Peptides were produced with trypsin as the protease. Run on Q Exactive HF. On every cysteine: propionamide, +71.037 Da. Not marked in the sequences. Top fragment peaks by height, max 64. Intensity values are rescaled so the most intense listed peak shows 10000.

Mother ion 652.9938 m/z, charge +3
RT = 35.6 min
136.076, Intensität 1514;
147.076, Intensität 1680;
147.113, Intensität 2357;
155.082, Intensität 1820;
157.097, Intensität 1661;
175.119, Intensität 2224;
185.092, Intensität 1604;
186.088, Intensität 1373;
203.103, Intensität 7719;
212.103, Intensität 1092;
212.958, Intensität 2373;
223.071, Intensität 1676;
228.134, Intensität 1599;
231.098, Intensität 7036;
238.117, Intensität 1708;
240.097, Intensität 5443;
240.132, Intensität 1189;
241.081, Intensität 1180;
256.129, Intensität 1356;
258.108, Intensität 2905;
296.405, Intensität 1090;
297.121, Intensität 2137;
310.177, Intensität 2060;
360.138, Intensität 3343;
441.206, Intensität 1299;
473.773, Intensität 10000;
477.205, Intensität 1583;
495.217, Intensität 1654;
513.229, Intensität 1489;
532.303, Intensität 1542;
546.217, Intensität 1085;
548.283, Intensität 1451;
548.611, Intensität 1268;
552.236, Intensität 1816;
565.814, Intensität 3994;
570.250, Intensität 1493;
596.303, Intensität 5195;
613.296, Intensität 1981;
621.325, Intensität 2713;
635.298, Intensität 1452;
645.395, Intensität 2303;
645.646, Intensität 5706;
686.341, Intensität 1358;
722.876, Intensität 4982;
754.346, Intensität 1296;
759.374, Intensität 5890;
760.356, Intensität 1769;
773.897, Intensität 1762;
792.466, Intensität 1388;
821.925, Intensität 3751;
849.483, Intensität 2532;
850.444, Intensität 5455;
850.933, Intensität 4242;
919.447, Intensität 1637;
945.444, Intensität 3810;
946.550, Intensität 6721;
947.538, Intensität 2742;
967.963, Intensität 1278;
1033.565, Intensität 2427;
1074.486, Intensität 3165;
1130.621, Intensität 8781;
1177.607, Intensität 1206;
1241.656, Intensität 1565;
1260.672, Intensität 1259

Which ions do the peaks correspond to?
147.113 is y1 +K; 532.303 is y4 +EQK; 645.395 is y5 +L; 792.466 is y6 +F; 849.483 is y7 +G; 946.550 is y8 +P; 473.773 is y8²⁺; 1033.565 is y9 +S; 1130.621 is y10 +P; 565.814 is y10²⁺; 722.876 is y13²⁺ +GQE; 821.925 is y15²⁺ +PT; 548.283 is y15³⁺; 850.444 is y16²⁺ +G; 258.108 is b2 +EQ; 513.229 is b5 +GPT; 570.250 is b6 +G; 1241.656 is y11-H2O; 621.325 is y11-H2O²⁺; 240.097 is b2-H2O; 241.081 is b2-NH3; 297.121 is b3-H2O; 495.217 is b5-H2O; 552.236 is b6-H2O; 155.082 is internal GP; 157.097 is internal PS-CO; 185.092 is internal PS; 186.088 is internal QG; 238.117 is internal GPT-H2O; 256.129 is internal GPT

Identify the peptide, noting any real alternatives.
EQGPTGQEPSPGFLEQKK
Confidence: confident, 99%
Other contenders: none found